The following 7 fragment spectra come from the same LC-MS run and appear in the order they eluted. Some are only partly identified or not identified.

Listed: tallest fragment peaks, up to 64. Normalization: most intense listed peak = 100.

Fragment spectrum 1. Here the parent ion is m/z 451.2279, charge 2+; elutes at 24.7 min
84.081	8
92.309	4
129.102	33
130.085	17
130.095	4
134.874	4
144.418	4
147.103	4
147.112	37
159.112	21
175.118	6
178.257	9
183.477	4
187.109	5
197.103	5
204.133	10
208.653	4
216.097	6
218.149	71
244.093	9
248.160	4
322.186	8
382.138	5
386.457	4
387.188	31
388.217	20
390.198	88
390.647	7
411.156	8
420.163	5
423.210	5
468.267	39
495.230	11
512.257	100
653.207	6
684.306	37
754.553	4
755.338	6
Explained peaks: no assignments
Ranked matches: no reliable match
Precursor neutral mass: 900.441 Da

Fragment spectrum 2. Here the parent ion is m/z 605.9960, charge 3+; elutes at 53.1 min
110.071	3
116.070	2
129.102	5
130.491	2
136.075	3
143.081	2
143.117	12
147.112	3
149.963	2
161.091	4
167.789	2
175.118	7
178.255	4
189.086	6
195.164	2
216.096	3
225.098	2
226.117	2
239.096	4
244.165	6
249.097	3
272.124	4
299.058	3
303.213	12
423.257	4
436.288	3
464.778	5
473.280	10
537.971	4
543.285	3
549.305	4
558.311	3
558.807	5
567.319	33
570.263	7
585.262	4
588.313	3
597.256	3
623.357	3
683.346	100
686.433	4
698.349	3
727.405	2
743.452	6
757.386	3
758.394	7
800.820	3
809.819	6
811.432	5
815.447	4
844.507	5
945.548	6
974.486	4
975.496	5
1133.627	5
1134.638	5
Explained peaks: no assignments
Ranked matches: no peptide assigned
Precursor neutral mass: 1814.966 Da

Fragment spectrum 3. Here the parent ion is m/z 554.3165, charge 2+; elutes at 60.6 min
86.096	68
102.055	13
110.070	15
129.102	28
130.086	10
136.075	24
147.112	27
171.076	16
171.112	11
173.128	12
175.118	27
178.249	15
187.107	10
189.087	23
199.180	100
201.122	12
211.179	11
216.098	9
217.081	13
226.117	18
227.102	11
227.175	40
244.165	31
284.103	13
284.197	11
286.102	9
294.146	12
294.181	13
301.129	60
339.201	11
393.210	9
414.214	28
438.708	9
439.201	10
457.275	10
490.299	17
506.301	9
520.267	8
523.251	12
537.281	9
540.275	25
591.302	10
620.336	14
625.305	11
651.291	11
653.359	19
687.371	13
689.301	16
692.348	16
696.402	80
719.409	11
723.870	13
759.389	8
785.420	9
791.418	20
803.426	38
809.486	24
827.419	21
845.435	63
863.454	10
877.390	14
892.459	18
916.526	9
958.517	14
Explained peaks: no assignments
Ranked matches: none found
Precursor neutral mass: 1106.618 Da

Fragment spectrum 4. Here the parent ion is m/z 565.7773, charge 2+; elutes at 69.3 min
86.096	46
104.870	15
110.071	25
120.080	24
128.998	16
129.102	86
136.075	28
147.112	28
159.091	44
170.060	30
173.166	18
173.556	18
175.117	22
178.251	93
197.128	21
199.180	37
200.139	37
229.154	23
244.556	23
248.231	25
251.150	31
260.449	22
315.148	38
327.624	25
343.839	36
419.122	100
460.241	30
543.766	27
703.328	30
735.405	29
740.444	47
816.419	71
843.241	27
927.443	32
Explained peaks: y1 +K at 147.112, y4 +PSE at 460.241, y6 +NE at 703.328, y7 +I at 816.419, b2 +WQ at 315.148, y1-H2O at 129.102, y8-NH3 at 927.443, imm. L/I at 86.096, imm. W at 159.091
Ranked matches:
#1 WQINEPSEK	0.85
#2 something else	0.15
Precursor mass error: -0.3 ppm | Precursor neutral mass: 1129.540 Da

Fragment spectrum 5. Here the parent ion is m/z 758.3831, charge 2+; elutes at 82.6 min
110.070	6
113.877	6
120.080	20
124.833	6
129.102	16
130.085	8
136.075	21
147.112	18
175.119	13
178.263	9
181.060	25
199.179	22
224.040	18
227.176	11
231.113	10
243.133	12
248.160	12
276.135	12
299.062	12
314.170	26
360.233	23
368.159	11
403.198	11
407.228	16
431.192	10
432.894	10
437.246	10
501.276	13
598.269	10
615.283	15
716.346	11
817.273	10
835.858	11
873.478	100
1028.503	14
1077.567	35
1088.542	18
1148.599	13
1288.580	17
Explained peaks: y1 +R at 175.119, y3 +GK at 360.233, y8 at 873.478, y8++ at 437.246, y10 +GF at 1077.567, y11 +A at 1148.599, b3 +YGF at 368.159, int(GFA) at 276.135, imm. F at 120.080, imm. Y at 136.075
Ranked matches:
#1 YGFAGFPVTTDGKR	0.90
Precursor mass error: -0.1 ppm | Precursor neutral mass: 1514.752 Da

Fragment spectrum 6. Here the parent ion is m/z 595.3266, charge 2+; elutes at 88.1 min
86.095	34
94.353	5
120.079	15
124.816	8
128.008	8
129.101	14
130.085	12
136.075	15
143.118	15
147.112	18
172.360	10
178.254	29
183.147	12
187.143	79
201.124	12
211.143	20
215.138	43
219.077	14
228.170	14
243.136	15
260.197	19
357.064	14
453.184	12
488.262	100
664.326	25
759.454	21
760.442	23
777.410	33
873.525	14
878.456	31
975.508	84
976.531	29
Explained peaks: y1 +K at 147.112, y5 at 664.326, y6 +L at 777.410, y7 +T at 878.456, y8 +P at 975.508, y8++ at 488.262, b2 +TI at 215.138, y1-H2O at 129.101, y1-NH3 at 130.085, a2 at 187.143, int(IP-CO) at 183.147, int(IP) at 211.143, imm. L/I at 86.095
Ranked matches:
#1 TIPTLWETTK	0.95
Precursor mass error: -0.3 ppm | Precursor neutral mass: 1188.639 Da

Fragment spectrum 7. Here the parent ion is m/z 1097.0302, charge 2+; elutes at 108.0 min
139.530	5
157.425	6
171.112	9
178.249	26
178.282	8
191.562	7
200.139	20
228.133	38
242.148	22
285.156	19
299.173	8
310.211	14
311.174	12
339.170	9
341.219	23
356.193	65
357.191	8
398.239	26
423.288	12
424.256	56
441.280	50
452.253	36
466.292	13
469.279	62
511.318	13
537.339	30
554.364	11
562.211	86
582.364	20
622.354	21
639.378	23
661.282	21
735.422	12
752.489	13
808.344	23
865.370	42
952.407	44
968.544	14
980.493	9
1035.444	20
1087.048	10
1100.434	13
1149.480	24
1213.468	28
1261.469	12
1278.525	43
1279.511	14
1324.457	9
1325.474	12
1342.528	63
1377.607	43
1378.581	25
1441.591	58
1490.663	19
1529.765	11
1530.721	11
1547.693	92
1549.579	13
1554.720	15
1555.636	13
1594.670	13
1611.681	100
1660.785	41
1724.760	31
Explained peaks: no assignments
Ranked matches: not identified
Precursor neutral mass: 2192.046 Da

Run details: The sample: organism: Saccharomyces cerevisiae. Proteolysis was carried out with trypsin. The peptide ions were fragmented by HCD.